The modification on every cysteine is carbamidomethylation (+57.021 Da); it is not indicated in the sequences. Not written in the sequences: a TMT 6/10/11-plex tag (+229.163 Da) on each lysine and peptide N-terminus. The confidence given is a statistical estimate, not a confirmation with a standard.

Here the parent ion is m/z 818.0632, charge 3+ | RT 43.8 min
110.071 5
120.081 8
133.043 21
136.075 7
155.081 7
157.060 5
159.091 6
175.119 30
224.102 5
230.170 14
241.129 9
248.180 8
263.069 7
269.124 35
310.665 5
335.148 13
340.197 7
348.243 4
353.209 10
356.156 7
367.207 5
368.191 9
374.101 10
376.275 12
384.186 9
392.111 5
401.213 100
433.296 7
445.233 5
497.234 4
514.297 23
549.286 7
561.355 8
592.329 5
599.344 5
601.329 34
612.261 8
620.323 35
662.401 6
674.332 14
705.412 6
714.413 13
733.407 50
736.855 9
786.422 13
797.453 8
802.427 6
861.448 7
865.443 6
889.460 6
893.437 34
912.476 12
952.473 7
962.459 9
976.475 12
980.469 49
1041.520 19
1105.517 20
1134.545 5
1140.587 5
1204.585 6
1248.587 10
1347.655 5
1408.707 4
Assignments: y1 (175.12) | y3 (401.21) | y4 (514.30) | y5 (601.33) | y6 (714.41) | y7 (861.45) | y8 (976.48) | y9 (1105.52) | y10 (1204.59) | y13++ (736.86) | b2 (549.29) | b3 (620.32) | b4 (733.41) | b5 (893.44) | b6 (980.47) | b8 (1134.55) | b9 (1248.59) | b10 (1347.66) | y3-NH3 (384.19) | y7-CH4SO (797.45) | y8-CH4SO (912.48) | y9-CH4SO (1041.52) | y10-CH4SO (1140.59) | y13-CH4SO (1408.71) | b6-H2O (962.46) | a3 (592.33) | a4 (705.41) | a5 (865.44) | a6 (952.47) | int(PG) (155.08) | int(DM[+15.9949]) (263.07) | int(PGN) (269.12) | int(SPGN) (356.16) | int(PGNV) (368.19) | int(EDM[+15.9949]-H2O) (374.10) | int(EDM[+15.9949]) (392.11) | int(PGNVE) (497.23) | int(PGNVED) (612.26) | imm. C(cam) (133.04) | imm. W (159.09) | tag ion (230.17)
Top candidate: TW[+31.9898]AICSPGNVEDM[+15.9949]LSLPER (0.90)
PTMs: dioxidation on W2 and oxidation on M13
Calculated monoisotopic mass: 2451.1613 Da
Precursor mass error: +2.6 ppm
Intensity explained: 79%
Cleavages seen: 15 of 18
Organism: Oceanidesulfovibrio marinus
Stretches of unproven order: T1-W2, P7-G8, P17-E18

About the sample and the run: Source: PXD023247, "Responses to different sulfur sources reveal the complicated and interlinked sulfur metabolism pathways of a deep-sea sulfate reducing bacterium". This one is from Oceanidesulfovibrio marinus. Sample conditions: run type: fraction series; strain: CS1; material: cells. Proteolysis was carried out with trypsin. MS instrument: Q Exactive Plus | fragmentation: HCD.